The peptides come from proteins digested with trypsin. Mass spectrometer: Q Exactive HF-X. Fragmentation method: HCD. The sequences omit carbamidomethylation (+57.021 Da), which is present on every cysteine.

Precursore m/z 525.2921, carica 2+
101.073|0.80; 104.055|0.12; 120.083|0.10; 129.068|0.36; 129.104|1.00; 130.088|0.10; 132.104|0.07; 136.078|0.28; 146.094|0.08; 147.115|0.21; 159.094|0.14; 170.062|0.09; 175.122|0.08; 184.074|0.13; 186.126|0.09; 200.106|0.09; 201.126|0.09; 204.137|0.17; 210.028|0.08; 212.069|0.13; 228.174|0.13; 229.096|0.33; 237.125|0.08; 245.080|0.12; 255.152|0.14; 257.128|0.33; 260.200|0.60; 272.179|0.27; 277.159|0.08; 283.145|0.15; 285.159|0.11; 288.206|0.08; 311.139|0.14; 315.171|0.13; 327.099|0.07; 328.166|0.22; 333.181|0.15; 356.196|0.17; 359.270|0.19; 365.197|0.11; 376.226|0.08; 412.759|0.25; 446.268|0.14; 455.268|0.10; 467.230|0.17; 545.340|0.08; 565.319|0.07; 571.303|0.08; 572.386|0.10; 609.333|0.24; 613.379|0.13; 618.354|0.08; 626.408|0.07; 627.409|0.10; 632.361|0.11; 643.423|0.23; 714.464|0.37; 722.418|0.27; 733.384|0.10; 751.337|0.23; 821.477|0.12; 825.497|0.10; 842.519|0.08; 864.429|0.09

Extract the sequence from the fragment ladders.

The 2+ precursor at m/z 525.2921 corresponds to a neutral mass of 1048.570 Da.

y ladder, read from the C-terminal end, beginning with water plus a proton (19.018):
y1 147.115: +128.097 = K
y2 204.137: +57.022 = G
y3 333.181: +129.044 = E
y4 446.268: +113.087 = L/I
y5 609.333: +163.065 = Y
y6 722.418: +113.085 = L/I
From the end of the y ladder to the whole peptide (MH+): 327.16 = an unread stretch

b series (read from the N-terminus; start 1.007, a proton):
b2 229.096: +228.089 = a gap that may be M + P, or N + N (this step gives no order)
b3 328.166: +99.070 = V

Putting the steps together: {228.089}VLYLEGK. This is not a full sequence. Any L could be I.

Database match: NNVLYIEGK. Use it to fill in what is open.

The gap of 228.089 is NN, calculated 228.086.
Calculated mass 1048.555 Da; observed 1048.570 Da.

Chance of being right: 99%
Ions assigned: 129.104 -> y1-H2O | 130.088 -> y1-NH3 | 136.078 -> imm Y | 147.115 -> y1 | 186.126 -> y2-H2O | 204.137 -> y2 | 212.069 -> b2-NH3 | 229.096 -> b2 | 311.139 -> b3-NH3 | 315.171 -> y3-H2O | 328.166 -> b3 | 333.181 -> y3 | 376.226 -> int(VLY) | 446.268 -> y4 | 609.333 -> y5 | 722.418 -> y6